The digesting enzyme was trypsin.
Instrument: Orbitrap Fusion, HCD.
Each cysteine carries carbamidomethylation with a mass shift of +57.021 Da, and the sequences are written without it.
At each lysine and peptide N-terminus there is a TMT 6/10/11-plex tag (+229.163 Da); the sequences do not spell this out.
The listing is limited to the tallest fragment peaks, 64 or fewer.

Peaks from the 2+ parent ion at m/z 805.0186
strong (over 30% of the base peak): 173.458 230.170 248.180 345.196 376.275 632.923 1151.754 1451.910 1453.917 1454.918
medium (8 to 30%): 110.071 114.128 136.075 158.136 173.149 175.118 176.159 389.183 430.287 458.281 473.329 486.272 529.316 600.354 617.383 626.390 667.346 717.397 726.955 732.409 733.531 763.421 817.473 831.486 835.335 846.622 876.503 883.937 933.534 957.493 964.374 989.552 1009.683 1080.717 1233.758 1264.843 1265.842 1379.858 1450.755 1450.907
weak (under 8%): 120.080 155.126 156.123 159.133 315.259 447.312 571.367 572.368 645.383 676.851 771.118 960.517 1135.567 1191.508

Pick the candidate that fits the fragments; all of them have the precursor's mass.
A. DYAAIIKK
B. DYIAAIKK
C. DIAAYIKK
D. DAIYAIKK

DIAAYIKK, listed as C. Ion matches (b and y): 10 for A, 10 for B, 16 for C and 12 for D.

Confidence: 99%
Annotated peaks: 136.075 is imm(Y); 230.170 is cleaved tag; 345.196 is b1+; 376.275 is y1+; 430.287 is a2+; 458.281 is b2+; 529.316 is b3+; 600.354 is b4+; 617.383 is b7++; 632.923 is y7++; 733.531 is y2+; 763.421 is b5+; 846.622 is y3+; 876.503 is b6+; 1009.683 is y4+; 1080.717 is y5+; 1151.754 is y6+; 1233.758 is b7+; 1264.843 is y7+; 1265.842 is y7+ isotope